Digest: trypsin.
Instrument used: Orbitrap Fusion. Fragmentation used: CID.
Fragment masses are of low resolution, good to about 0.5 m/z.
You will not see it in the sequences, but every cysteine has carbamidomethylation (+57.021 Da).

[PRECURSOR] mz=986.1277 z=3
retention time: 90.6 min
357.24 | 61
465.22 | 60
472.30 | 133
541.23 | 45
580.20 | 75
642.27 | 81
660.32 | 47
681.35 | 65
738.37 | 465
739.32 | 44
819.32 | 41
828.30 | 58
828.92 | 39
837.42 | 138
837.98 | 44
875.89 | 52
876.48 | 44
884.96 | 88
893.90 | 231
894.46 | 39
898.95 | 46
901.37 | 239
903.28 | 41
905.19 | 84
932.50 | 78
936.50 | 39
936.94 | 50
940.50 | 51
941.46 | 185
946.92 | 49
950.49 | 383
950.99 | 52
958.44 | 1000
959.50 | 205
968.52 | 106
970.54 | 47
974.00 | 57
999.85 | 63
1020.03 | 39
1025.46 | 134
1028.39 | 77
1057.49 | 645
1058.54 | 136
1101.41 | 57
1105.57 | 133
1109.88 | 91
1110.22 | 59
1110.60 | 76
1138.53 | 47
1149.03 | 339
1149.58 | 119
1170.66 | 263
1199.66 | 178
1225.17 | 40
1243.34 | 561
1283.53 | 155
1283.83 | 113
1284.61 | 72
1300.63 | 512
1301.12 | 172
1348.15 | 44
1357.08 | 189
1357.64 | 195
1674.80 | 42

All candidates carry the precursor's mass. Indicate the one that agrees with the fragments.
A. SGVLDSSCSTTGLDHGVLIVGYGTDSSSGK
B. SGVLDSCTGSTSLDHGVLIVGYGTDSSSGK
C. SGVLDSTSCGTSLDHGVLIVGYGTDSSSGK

C fits best.

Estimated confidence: near certain
Labelled peaks:
465.22,y5
580.20,y6
681.35,y7
738.37,y8
901.37,y9
958.44,y10
1057.49,y11
1170.66,y12
1283.53,y13
903.28,y18^2+
1025.46,y21^2+
1105.57,y22^2+
1149.03,y23^2+
1199.66,y24^2+
1243.34,y25^2+
1300.63,y26^2+
1357.08,y27^2+
905.19,y27^3+
357.24,b4
472.30,b5
660.32,b7
893.90,b18^2+
950.49,b19^2+
1109.88,b22^2+
1138.53,b23^2+
940.50,y10-18
1674.80,y17-17
1348.15,y27-18^2+
541.23,b6-18
884.96,b18-18^2+
936.50,a10
642.27,b7-18 or y13^2+
837.42,b17^2+ or y17-18^2+
941.46,y10-17 or b19-18^2+
739.32,y8 M+1
959.50,y10 M+1
1058.54,y11 M+1